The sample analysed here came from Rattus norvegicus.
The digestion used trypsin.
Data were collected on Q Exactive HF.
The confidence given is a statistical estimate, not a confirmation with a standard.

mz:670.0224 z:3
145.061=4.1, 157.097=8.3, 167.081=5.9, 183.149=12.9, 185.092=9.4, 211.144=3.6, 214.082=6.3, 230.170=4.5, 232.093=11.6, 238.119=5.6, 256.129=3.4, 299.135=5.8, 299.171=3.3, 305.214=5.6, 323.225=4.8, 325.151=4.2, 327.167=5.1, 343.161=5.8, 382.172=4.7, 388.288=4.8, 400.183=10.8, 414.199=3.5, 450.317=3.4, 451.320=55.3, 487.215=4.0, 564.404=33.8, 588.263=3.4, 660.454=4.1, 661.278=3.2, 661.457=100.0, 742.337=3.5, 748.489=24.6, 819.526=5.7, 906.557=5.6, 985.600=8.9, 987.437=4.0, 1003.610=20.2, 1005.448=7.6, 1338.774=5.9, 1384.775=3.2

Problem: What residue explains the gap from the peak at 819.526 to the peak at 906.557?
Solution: The spacing of 87.031 matches serine (S), whose residue mass is 87.032.

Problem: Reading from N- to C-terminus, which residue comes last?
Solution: The residue is lysine (K).

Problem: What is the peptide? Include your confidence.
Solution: {"SGSLSSSPSNTPSASPLK(tmtpro)": 0.99}

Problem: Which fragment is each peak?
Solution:
mz,ion
145.061,b2
157.097,int(SP-CO)
167.081,int(SP-H2O)
183.149,int(PL-CO)
185.092,int(SP)
211.144,int(PL)
214.082,b3-H2O
232.093,b3
238.119,int(PSA-H2O)
256.129,int(PSA)
299.135,int(PSN)
305.214,intact tag
327.167,b4-H2O
343.161,int(PSAS)
400.183,int(PSNT)
414.199,b5-H2O
451.320,y1
564.404,y2
588.263,b7-H2O
661.457,y3
748.489,y4
819.526,y5
906.557,y6
985.600,y7-H2O
987.437,b11-H2O
1003.610,y7
1005.448,b11
1384.775,y11-H2O

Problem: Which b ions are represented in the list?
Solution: b2, b3 and b11.

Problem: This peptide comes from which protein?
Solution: Ankyrin-3 (Ank3, O70511), residues 1520 to 1537.

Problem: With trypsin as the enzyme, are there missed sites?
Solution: There are none.